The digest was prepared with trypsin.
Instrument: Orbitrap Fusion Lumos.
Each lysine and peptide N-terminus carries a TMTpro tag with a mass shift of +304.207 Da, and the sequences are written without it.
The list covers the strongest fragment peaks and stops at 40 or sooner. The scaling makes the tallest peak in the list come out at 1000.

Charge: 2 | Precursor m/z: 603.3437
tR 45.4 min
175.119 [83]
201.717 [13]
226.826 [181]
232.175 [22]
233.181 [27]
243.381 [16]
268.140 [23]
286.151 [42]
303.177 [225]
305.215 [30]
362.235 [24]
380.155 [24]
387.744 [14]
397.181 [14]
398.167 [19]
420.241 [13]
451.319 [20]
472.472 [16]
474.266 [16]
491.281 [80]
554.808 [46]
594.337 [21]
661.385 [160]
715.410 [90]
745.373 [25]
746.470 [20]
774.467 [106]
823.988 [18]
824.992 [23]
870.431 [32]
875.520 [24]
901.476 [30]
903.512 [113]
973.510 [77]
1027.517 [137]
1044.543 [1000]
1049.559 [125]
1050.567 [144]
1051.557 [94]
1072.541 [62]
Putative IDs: {"GQ[Deamidated]IGLEQR": 0.99}
Mods: deamidation on Q2
Chemical formula: C45[13C]7H89N13[15N]2O17
Calculated mass: 1204.6736 Da
Error: -0.7 ppm
Share of listed intensity explained: 31%
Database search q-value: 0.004
Neutral mass: 1204.673 Da
Explained peaks:
175.119  y1 +R
303.177  y2 +Q
715.410  y6
362.235  b1 +G
491.281  b2 +Q[Deamidated]
661.385  b4 +IG
774.467  b5 +L
903.512  b6 +E
286.151  y2-NH3
746.470  a5
875.520  a6
594.337  precursor-H2O++
305.215  tag ion